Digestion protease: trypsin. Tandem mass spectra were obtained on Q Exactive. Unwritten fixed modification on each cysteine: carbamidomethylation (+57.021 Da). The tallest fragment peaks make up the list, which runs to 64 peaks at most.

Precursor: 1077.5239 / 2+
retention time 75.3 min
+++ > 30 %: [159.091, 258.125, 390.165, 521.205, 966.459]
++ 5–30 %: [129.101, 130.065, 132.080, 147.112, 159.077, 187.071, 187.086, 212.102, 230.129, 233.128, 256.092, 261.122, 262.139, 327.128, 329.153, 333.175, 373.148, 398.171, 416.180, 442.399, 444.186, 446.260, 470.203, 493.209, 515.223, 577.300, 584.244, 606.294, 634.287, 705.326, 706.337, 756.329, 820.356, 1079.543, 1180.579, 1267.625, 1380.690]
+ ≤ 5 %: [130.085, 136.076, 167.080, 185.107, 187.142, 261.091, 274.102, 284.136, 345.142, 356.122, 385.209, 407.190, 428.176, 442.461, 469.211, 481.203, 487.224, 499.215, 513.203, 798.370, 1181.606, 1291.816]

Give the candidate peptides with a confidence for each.
AWADASATISTLPYEMIADK
Match probability: 99%
Alternative assignments: none found

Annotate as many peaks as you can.
129.10 y1-H2O | 130.09 y1-NH3 | 136.08 immonium Y | 147.11 y1 | 159.08 int(AS) | 159.09 immonium W | 187.07 int(AD) | 230.13 a2 | 233.13 int(PY-CO) | 256.09 int(DAS-H2O) | 258.13 b2 | 261.09 int(EM) | 261.12 int(PY) | 262.14 y2 | 274.10 int(DAS) | 333.18 y3 | 345.14 int(ADAS) | 373.15 int(WAD) | 390.17 int(PYE) | 444.19 b4 | 446.26 y4 | 515.22 b5 | 521.21 int(PYEM) | 577.30 y5 | 584.24 b6-H2O | 634.29 int(PYEMI) | 705.33 int(PYEMIA) | 706.34 y6 | 756.33 b8-H2O | 966.46 y8 | 1079.54 y9 | 1180.58 y10 | 1267.63 y11 | 1380.69 y12

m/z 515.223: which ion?
The m/z 515.223 peak is b5, meaning the first 5 residues (AWADA), charge 1+.

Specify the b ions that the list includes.
b2, b4 and b5.